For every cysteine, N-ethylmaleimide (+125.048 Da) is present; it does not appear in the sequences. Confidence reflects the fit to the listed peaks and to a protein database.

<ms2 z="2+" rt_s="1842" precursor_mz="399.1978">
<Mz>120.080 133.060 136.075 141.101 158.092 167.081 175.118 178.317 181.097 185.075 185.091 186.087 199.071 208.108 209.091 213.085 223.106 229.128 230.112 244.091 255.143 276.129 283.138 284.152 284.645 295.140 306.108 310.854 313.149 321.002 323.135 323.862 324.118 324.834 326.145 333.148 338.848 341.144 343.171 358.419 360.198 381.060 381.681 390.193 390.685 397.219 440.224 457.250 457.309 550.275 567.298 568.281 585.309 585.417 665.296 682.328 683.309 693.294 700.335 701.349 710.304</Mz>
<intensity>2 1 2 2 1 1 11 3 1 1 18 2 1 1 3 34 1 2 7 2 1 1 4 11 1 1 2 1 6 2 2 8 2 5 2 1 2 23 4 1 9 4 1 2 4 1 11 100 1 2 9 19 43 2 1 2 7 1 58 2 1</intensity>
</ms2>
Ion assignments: {"175.118": "y1 +R", "360.198": "y3 +GQ", "457.250": "y4 +P", "229.128": "y4(2+)", "585.309": "y5 +Q", "700.335": "y6 +D", "213.085": "b2 +PD", "341.144": "b3 +Q", "158.092": "y1-NH3", "343.171": "y3-NH3", "440.224": "y4-NH3", "568.281": "y5-NH3", "284.645": "y5-NH3(2+)", "682.328": "y6-H2O", "683.309": "y6-NH3", "323.135": "b3-H2O", "324.118": "b3-NH3", "185.091": "a2", "313.149": "a3", "390.193": "p-H2O(2+)", "390.685": "p-NH3(2+)", "186.087": "internal GQ", "244.091": "internal DQ", "283.138": "internal QPG"}
Suggested sequence: PDQPGQR [near certain, 99%]
Modified residues: none | Molecular formula: C32H52N12O12 | Explained intensity: 80% | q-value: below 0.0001 | Peptide ends: one end was not made by the enzyme

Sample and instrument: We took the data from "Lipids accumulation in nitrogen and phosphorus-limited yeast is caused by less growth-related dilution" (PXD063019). Species listed for the study: Yarrowia lipolytica and Rhodotorula toruloides. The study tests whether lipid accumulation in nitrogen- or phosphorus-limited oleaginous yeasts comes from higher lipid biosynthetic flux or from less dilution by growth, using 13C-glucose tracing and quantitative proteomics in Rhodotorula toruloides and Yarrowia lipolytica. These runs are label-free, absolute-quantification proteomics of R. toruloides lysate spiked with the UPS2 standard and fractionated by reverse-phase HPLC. Recorded for this sample: strain: IFO0880; material: cells; method: label-free data-dependent acquisition, Orbitrap Fusion Lumos. The sample was digested using trypsin. Ions fragmented via HCD.